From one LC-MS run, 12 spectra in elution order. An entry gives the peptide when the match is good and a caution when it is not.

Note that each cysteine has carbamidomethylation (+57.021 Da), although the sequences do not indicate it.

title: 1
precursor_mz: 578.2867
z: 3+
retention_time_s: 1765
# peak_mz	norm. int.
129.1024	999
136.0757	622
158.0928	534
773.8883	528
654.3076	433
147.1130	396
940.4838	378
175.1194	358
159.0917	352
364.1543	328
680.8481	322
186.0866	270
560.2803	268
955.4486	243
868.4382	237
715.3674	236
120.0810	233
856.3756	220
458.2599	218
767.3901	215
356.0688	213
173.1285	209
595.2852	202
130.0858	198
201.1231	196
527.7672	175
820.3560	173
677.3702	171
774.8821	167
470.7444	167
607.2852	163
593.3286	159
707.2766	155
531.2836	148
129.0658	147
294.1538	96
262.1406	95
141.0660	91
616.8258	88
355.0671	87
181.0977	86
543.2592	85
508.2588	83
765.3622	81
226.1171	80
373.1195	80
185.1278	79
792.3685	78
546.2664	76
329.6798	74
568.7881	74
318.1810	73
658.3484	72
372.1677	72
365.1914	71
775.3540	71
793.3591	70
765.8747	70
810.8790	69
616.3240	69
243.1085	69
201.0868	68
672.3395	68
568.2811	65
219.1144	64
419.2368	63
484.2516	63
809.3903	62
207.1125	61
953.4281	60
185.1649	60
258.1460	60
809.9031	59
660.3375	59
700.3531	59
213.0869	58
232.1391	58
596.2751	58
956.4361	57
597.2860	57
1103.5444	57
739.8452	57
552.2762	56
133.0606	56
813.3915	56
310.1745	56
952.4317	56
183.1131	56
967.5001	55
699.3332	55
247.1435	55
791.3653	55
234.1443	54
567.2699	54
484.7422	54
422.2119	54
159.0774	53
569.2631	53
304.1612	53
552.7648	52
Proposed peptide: NAWEKYPQGPEREK isolated at M+1
Estimated confidence: 99%
Alternative assignments: none found
Assignments: 129.1024 is y(1)-H2O, 136.0757 is Y immonium, 158.0928 is a(2), 773.8883 is y(12)++, 147.1130 is y(1), 940.4838 is y(8), 159.0917 is W immonium, 680.8481 is y(11)++, 186.0866 is b(2), 715.3674 is y(6), 130.0858 is y(1)-NH3, 470.7444 is y(8)++, 607.2852 is internal-WEKY, 616.8258 is y(10)++ isotope, 765.3622 is y(12)-NH3++, 792.3685 is b(6), 329.6798 is y(5)++, 658.3484 is y(5), 372.1677 is b(3), 775.3540 is b(6)-NH3, 793.3591 is b(13)++, 616.3240 is y(10)++, 672.3395 is y(11)-NH3++, 809.3903 is y(13)++, 258.1460 is y(2)-H2O, 1103.5444 is y(9), 552.2762 is y(9)++, 422.2119 is y(7)++

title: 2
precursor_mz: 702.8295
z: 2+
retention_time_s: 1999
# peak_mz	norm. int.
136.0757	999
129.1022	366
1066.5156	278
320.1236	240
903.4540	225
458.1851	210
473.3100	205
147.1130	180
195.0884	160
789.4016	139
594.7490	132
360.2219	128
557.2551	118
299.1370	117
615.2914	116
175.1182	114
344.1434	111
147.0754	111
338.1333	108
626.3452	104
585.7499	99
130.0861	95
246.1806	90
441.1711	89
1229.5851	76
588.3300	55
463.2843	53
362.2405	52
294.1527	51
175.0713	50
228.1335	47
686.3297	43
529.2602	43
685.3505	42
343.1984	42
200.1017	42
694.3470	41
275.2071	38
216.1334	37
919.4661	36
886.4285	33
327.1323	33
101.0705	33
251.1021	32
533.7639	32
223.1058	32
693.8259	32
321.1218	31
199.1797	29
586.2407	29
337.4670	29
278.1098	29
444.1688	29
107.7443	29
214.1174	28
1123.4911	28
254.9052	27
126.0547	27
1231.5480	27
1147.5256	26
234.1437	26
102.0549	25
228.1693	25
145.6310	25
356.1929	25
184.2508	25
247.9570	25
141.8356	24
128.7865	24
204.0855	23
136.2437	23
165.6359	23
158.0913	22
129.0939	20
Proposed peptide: SSYYNYYTSKK isolated at M+1
Estimated confidence: 99%
Alternative assignments: none found
Assignments: 136.0757 is Y immonium, 129.1022 is y(1)-H2O, 1066.5156 is y(8), 320.1236 is b(3)-H2O, 903.4540 is y(7), 147.1130 is y(1), 789.4016 is y(6), 299.1370 is internal-YY-CO, 615.2914 is y(9)++, 147.0754 is a(2), 338.1333 is b(3), 626.3452 is y(5), 130.0861 is y(1)-NH3, 1229.5851 is y(9), 463.2843 is y(4), 362.2405 is y(3), 175.0713 is b(2), 275.2071 is y(2), 216.1334 is internal-SK, 886.4285 is y(7)-NH3, 327.1323 is internal-YY, 251.1021 is internal-SY, 533.7639 is y(8)++, 223.1058 is internal-SY-CO, 693.8259 is prec-NH3++

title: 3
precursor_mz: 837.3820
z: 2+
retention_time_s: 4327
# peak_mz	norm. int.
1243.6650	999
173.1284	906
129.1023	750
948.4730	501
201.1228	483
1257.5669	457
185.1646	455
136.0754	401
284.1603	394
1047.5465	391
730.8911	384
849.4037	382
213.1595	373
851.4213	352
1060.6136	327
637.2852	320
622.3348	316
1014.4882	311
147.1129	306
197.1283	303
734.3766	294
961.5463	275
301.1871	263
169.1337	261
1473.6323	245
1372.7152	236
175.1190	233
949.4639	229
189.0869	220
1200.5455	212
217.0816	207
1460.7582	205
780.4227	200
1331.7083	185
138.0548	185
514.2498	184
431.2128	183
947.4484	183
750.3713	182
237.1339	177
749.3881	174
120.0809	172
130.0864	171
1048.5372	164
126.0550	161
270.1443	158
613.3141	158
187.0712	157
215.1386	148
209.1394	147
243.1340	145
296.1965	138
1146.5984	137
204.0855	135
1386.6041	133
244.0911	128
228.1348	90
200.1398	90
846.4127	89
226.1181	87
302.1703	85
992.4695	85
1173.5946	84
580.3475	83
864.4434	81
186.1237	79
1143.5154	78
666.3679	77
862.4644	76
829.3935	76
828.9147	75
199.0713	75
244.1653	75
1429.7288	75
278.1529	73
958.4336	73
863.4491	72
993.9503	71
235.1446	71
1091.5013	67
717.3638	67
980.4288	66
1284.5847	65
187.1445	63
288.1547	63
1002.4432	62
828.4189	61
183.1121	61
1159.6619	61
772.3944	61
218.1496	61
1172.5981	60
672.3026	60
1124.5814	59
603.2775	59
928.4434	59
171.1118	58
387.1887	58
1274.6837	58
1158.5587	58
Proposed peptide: not identified

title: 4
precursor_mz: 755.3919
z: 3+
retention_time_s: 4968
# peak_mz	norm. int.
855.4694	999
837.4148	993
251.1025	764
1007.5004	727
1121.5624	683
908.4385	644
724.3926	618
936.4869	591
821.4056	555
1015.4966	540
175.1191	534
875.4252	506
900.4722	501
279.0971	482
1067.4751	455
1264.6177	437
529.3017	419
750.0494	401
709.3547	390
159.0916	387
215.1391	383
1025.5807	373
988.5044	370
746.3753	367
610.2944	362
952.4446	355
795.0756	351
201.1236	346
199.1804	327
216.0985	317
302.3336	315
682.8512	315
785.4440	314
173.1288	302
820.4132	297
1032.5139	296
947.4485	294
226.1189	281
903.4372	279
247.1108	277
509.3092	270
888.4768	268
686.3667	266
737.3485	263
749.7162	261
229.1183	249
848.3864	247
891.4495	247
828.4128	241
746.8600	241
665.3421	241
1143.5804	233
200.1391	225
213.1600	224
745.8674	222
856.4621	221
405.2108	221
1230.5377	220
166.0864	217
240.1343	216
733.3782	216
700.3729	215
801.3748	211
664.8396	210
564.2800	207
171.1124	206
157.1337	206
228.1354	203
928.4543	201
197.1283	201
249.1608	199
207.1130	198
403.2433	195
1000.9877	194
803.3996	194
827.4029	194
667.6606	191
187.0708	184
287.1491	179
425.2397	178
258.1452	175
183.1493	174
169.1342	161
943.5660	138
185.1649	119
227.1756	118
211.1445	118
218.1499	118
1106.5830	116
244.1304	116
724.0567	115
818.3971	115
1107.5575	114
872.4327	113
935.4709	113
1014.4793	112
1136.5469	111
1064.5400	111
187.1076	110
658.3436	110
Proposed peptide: FRVPWVDDKGQVQVN[+0.9840]VGYR isolated at M+1
Estimated confidence: 35%
Alternative assignments: FRVPWVDDKGQVQ[+0.9840]VNVGYR isolated at M+1 20%; other 45%
Assignments (top candidate): 1015.4966 is b(8), 175.1191 is y(1), 900.4722 is b(7), 159.0916 is W immonium, 785.4440 is b(6), 686.3667 is b(5), 665.3421 is b(11)++ isotope, 1143.5804 is b(9), 664.8396 is b(11)++, 403.2433 is b(3), 287.1491 is b(2)-NH3

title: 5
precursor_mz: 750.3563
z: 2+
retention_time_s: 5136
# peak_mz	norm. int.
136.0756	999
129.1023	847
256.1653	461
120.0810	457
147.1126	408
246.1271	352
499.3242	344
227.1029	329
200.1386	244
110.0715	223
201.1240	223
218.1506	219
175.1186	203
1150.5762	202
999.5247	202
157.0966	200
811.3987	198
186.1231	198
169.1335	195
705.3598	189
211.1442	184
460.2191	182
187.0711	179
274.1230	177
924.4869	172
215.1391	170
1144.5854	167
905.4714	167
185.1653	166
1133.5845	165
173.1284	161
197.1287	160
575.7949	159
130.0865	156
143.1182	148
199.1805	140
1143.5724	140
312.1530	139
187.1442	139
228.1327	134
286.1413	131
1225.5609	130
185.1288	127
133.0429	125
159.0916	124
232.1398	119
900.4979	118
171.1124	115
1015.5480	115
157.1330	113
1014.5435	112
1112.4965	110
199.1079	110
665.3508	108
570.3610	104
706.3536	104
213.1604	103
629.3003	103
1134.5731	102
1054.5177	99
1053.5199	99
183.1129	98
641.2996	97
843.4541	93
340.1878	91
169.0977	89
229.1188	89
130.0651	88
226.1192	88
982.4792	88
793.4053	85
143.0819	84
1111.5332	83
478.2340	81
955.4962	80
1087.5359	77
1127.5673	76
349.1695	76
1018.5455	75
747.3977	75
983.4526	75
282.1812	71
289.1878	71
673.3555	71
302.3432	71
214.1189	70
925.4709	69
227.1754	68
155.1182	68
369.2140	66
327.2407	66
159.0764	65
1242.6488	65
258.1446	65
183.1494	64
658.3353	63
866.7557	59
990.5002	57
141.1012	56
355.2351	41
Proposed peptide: EGYPEIGLYW[+15.9949]EK
Estimated confidence: 75%
Alternative assignments: other 25%
Assignments: 136.0756 is Y immonium, 129.1023 is y(1)-H2O, 147.1126 is y(1), 1150.5762 is y(9), 811.3987 is y(6), 460.2191 is y(3)-H2O, 187.0711 is b(2), 924.4869 is y(7), 575.7949 is y(9)++, 130.0865 is y(1)-NH3, 159.0916 is W immonium, 1054.5177 is y(8) isotope, 1053.5199 is y(8), 641.2996 is y(4), 340.1878 is internal-PEI, 478.2340 is y(3), 673.3555 is internal-PEIGLY, 159.0764 is a(2), 258.1446 is y(2)-H2O

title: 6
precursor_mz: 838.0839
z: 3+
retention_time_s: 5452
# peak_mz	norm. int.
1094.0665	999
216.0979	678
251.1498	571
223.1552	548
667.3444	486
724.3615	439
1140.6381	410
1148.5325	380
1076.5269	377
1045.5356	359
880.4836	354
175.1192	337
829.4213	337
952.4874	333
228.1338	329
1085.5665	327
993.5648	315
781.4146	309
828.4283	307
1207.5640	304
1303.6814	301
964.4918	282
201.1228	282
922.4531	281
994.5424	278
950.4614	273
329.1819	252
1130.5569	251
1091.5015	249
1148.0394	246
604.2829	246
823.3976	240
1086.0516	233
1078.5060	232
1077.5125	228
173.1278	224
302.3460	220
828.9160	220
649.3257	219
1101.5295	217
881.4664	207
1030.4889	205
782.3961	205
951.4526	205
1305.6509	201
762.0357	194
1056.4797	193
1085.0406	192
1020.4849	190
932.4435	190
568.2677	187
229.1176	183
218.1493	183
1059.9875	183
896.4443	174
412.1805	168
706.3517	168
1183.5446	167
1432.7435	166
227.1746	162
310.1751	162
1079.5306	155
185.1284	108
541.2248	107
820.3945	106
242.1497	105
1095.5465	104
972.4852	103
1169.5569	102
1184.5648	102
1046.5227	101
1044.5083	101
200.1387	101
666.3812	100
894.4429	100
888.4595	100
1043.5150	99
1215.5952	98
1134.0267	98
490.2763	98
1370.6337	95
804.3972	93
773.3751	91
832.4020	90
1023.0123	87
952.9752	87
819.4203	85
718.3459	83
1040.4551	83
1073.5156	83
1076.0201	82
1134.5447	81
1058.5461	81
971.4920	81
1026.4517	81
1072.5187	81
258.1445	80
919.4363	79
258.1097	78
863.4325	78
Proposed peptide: HIDTTVGPEQEYFLVDKDLYK isolated at M+2
Estimated confidence: 98%
Alternative assignments: none found
Assignments: 251.1498 is b(2), 223.1552 is a(2), 667.3444 is b(6), 724.3615 is b(7), 1140.6381 is y(9), 880.4836 is y(7), 993.5648 is y(8), 781.4146 is y(6), 1207.5640 is b(11), 1303.6814 is y(10), 922.4531 is y(15)++, 950.4614 is b(9), 1130.5569 is y(19)++, 604.2829 is b(11)++, 1078.5060 is b(10), 649.3257 is b(6)-H2O, 932.4435 is b(9)-H2O, 568.2677 is b(5), 412.1805 is internal-GPEQ, 706.3517 is b(7)-H2O, 1432.7435 is y(11), 310.1751 is y(2), 1044.5083 is b(18)++, 666.3812 is y(5), 1370.6337 is b(12), 258.1445 is internal-TVG

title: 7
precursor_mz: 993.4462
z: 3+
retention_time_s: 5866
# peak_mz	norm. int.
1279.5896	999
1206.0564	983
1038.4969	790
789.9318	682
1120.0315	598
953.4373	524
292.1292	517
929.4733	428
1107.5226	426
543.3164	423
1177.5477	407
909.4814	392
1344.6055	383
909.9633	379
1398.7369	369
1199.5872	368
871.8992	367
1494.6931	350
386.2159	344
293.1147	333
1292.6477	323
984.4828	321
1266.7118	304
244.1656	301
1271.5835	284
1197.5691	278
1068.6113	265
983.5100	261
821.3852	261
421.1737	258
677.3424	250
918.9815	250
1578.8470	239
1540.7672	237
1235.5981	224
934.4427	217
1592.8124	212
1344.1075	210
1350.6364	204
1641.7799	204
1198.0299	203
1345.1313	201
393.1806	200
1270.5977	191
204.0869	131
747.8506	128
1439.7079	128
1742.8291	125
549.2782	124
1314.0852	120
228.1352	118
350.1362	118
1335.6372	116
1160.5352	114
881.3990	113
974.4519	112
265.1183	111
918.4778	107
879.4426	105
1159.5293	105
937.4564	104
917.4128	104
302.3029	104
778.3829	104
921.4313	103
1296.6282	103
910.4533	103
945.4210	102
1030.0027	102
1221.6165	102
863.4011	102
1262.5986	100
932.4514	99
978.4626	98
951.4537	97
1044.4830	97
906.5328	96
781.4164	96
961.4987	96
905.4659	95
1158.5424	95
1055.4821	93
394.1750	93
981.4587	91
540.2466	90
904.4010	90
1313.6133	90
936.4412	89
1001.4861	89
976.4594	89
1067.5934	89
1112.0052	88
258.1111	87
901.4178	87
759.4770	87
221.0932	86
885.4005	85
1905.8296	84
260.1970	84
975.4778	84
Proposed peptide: GYIGTHCGQPVCESGCLNGGRCVAPNR isolated at M+2
Estimated confidence: 25%
Alternative assignments: other 75%
Assignments: 953.4373 is y(17)++, 929.4733 is y(8), 1344.6055 is b(25)++, 386.2159 is y(3), 221.0932 is b(2), 1905.8296 is y(17)

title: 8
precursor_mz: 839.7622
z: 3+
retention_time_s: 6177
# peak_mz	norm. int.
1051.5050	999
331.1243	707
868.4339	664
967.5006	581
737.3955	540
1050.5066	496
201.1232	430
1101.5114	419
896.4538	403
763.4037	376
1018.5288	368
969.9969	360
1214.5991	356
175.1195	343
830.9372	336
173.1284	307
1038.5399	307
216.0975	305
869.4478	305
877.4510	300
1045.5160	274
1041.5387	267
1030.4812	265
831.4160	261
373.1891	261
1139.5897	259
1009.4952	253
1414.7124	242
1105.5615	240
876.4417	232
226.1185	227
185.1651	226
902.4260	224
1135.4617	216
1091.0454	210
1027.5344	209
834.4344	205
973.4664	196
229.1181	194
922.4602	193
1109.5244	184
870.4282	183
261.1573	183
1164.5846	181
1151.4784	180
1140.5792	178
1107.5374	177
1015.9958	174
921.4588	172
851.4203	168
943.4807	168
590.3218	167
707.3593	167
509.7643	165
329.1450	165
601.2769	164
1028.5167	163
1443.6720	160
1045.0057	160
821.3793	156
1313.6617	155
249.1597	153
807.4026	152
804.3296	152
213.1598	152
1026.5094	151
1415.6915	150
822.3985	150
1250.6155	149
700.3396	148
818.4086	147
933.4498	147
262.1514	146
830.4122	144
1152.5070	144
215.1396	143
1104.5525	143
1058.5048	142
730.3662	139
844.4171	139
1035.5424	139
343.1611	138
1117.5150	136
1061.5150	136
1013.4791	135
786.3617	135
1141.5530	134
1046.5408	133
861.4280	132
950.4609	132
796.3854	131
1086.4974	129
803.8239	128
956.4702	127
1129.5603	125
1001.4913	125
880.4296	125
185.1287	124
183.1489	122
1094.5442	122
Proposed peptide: VENYKELGLNSETAVMFNITSR isolated at M+2
Estimated confidence: 95%
Alternative assignments: none found
Assignments: 331.1243 is internal-NSE, 868.4339 is y(7), 967.5006 is y(8), 737.3955 is y(6), 201.1232 is a(2), 175.1195 is y(1), 1038.5399 is y(9), 877.4510 is b(7) isotope, 1139.5897 is y(10), 876.4417 is b(7), 229.1181 is b(2), 851.4203 is y(7)-NH3, 590.3218 is y(5), 1250.6155 is y(11)-H2O, 262.1514 is y(2), 730.3662 is b(13)-H2O++, 343.1611 is b(3), 1046.5408 is b(9), 950.4609 is y(8)-NH3

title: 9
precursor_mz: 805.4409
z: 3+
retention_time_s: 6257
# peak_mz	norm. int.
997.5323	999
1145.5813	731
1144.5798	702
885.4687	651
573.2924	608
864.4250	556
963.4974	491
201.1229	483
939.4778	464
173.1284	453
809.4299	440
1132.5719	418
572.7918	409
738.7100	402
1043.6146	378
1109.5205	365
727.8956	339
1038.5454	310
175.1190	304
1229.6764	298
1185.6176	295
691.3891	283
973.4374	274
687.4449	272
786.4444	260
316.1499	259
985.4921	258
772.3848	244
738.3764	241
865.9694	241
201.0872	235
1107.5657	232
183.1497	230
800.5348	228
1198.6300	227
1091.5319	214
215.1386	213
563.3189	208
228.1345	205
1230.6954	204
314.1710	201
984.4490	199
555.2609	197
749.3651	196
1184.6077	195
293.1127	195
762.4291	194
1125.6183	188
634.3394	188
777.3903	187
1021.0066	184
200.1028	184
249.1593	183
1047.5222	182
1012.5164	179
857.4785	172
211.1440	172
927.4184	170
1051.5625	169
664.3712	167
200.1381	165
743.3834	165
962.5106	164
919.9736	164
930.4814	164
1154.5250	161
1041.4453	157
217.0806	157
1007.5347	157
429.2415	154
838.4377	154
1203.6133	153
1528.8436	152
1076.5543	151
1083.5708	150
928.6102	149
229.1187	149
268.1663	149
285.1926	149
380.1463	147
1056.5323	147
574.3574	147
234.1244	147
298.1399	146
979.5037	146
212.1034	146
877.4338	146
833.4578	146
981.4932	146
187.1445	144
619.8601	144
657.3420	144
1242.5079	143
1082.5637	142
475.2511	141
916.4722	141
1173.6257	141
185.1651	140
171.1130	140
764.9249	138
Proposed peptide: AAGLTDKDIPTTWDQLLEVAKK isolated at M+1
Estimated confidence: 90%
Alternative assignments: none found
Assignments: 885.4687 is b(9), 1043.6146 is y(9), 1229.6764 is y(10), 1185.6176 is b(12) isotope, 687.4449 is y(6), 772.3848 is b(8), 800.5348 is y(7), 1184.6077 is b(12), 200.1028 is b(3), 857.4785 is a(9), 1528.8436 is y(13), 1083.5708 is b(11), 574.3574 is y(5), 764.9249 is y(13)++

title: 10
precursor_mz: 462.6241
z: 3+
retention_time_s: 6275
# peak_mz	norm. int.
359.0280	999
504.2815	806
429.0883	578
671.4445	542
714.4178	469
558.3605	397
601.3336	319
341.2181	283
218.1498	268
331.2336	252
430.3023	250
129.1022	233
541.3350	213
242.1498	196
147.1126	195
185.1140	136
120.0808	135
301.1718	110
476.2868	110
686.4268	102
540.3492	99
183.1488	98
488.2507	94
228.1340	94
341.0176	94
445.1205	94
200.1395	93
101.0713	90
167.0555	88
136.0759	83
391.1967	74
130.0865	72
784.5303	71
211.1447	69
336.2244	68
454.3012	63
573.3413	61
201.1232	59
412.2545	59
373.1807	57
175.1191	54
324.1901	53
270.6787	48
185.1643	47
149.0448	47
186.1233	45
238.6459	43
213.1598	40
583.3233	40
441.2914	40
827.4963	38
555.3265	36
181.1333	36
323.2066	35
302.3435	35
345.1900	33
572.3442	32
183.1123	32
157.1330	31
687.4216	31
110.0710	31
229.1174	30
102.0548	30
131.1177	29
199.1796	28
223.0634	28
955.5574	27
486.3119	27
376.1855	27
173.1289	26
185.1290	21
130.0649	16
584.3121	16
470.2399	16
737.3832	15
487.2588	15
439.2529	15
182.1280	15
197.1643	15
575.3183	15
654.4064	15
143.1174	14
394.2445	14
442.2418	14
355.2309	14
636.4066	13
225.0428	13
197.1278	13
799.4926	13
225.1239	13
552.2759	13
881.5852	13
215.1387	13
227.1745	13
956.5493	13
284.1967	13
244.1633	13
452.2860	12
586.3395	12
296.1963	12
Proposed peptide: KFDIPIIQVIAK isolated at M+1
Estimated confidence: 99%
Alternative assignments: none found
Assignments: 504.2815 is b(4), 671.4445 is y(6), 714.4178 is b(6), 558.3605 is y(5), 601.3336 is b(5), 341.2181 is internal-IQV, 218.1498 is y(2), 331.2336 is y(3), 430.3023 is y(4), 129.1022 is y(1)-H2O, 541.3350 is y(5)-NH3, 242.1498 is internal-IQ, 147.1126 is y(1), 120.0808 is F immonium, 301.1718 is b(5)++, 476.2868 is a(4), 686.4268 is a(6), 183.1488 is internal-IP-CO, 228.1340 is internal-QV, 200.1395 is y(2)-H2O, 101.0713 is Q immonium, 391.1967 is b(3), 130.0865 is y(1)-NH3, 784.5303 is y(7), 211.1447 is internal-IP, 336.2244 is y(6)++, 454.3012 is internal-IIQV, 573.3413 is a(5), 201.1232 is y(2)-NH3, 412.2545 is internal-QVIA, 185.1643 is internal-VI-CO, 213.1598 is internal-VI, 583.3233 is b(5)-H2O, 441.2914 is y(8)++, 827.4963 is b(7), 157.1330 is internal-IA-CO, 229.1174 is internal-DI, 199.1796 is internal-II-CO, 955.5574 is b(8), 376.1855 is internal-FDI, 185.1290 is internal-IA, 584.3121 is b(5)-NH3, 487.2588 is b(4)-NH3, 439.2529 is internal-DIPI, 355.2309 is internal-IIQ, 881.5852 is y(8), 227.1745 is internal-II, 284.1967 is internal-VIA, 452.2860 is internal-PIIQ

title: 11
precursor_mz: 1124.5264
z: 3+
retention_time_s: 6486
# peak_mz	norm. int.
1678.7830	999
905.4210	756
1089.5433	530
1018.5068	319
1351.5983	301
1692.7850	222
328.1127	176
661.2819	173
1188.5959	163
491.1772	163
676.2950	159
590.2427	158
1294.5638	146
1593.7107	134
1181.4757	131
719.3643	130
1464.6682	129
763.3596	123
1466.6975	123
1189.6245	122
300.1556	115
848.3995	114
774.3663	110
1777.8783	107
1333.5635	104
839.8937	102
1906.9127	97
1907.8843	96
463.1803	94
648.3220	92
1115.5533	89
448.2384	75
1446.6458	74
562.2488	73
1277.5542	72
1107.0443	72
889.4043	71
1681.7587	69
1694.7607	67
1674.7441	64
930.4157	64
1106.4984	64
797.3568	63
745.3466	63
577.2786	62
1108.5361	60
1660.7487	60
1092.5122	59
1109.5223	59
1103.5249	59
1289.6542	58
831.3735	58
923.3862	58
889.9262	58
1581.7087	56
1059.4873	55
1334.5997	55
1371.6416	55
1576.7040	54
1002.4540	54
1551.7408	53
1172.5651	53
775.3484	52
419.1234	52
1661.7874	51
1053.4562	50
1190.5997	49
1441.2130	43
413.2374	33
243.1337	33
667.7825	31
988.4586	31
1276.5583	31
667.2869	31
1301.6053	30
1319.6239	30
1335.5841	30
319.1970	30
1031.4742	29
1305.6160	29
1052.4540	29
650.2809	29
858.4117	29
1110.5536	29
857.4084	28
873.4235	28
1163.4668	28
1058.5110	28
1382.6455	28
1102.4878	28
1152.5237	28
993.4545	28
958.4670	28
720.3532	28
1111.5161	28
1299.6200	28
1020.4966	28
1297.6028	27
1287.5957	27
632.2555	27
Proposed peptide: EYNKDICEELGIEVPDDYVAIGEAAEETAK isolated at M+1
Estimated confidence: 99%
Alternative assignments: none found
Assignments: 1678.7830 is y(16), 905.4210 is y(9), 1089.5433 is y(11), 1018.5068 is y(10), 1351.5983 is b(11), 1692.7850 is b(14), 328.1127 is internal-PDD, 661.2819 is internal-PDDYVA, 1188.5959 is y(12), 491.1772 is internal-PDDY, 676.2950 is b(11)++, 590.2427 is internal-PDDYV, 1294.5638 is b(10), 1593.7107 is b(13), 1181.4757 is b(9), 719.3643 is y(7), 1464.6682 is b(12), 763.3596 is b(6), 1466.6975 is y(14), 300.1556 is internal-ELG, 848.3995 is y(8), 1777.8783 is y(17), 1333.5635 is b(11)-H2O, 839.8937 is y(16)++, 1906.9127 is y(18), 648.3220 is y(6), 448.2384 is y(4), 1446.6458 is b(12)-H2O, 1277.5542 is b(10)-NH3, 1674.7441 is b(14)-H2O, 797.3568 is b(13)++, 745.3466 is b(6)-H2O, 577.2786 is y(5), 1660.7487 is y(16)-H2O, 831.3735 is y(8)-NH3, 923.3862 is b(7), 1581.7087 is y(15), 1576.7040 is b(13)-NH3, 419.1234 is internal-CEE, 1053.4562 is b(8) isotope, 413.2374 is internal-ELGI, 243.1337 is internal-EL, 667.7825 is b(11)-NH3++, 1276.5583 is b(10)-H2O, 667.2869 is b(11)-H2O++, 319.1970 is y(3), 1052.4540 is b(8), 650.2809 is b(5), 1163.4668 is b(9)-H2O

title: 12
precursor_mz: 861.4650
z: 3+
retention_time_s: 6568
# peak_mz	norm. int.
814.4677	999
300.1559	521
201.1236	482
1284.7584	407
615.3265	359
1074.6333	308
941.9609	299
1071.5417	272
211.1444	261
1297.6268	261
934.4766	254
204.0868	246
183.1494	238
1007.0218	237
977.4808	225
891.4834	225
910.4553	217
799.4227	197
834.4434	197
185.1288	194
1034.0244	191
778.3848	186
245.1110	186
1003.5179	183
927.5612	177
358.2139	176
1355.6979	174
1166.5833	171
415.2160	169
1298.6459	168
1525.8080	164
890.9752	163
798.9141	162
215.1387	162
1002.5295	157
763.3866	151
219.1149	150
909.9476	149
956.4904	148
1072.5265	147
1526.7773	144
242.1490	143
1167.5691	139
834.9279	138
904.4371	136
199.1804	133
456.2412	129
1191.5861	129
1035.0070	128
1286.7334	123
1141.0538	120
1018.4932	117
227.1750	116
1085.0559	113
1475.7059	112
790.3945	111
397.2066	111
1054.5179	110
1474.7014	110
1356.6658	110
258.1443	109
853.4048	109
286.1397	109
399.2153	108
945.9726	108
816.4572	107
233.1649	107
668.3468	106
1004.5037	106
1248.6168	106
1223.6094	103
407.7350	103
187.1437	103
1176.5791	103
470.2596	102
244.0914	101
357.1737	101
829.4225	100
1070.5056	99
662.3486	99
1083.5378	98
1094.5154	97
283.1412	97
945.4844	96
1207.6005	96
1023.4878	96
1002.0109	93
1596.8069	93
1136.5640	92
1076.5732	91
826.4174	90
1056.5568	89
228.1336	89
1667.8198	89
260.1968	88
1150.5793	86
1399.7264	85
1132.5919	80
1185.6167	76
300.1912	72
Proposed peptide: FKETGVQNVYMPIFIPESLLQK isolated at M+1
Estimated confidence: 90%
Alternative assignments: none found
Assignments: 814.4677 is y(7), 1284.7584 is y(11), 1074.6333 is y(9), 1297.6268 is b(11), 1003.5179 is b(9), 927.5612 is y(8), 1166.5833 is b(10), 904.4371 is b(8), 258.1443 is y(2)-NH3, 407.7350 is y(7)++, 662.3486 is b(6)

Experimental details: Proteins were cut into peptides with trypsin.